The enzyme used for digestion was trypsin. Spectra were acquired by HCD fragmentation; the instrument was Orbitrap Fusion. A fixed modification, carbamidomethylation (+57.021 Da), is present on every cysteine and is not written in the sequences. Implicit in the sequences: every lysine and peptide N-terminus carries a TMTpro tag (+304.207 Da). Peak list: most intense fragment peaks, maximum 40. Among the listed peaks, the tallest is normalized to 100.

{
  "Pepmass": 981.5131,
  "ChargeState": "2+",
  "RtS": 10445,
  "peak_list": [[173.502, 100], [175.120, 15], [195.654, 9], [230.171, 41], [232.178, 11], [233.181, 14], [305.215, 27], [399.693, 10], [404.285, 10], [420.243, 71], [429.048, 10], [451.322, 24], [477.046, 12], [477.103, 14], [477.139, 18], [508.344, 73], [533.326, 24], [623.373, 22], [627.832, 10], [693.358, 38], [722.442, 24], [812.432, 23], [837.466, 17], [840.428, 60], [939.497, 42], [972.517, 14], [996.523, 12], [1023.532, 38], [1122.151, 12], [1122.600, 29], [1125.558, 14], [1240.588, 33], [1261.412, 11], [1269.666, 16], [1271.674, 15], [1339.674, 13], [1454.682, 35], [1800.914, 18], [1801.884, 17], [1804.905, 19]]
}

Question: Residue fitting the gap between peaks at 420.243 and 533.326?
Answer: For a gap of 113.083, the match is leucine or isoleucine (L/I), with residue mass 113.084.

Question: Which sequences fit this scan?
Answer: DLCFVGEDVDGK (prob. 99%)

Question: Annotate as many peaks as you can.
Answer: 508.344 (y2), 420.243 (b1), 840.428 (b4), 939.497 (b5), 693.358 (b3), 1023.532 (y7), 1454.682 (b10), 1240.588 (b8), 1122.600 (y8), 305.215 (tag ion), 533.326 (b2), 451.322 (y1), 722.442 (y4), 812.432 (a4), 623.373 (y3), 837.466 (y5), 1269.666 (y9), 972.517 (precursor-H2O²⁺), 1125.558 (b7), 996.523 (b6)

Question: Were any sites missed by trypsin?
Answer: Missed cleavages: none.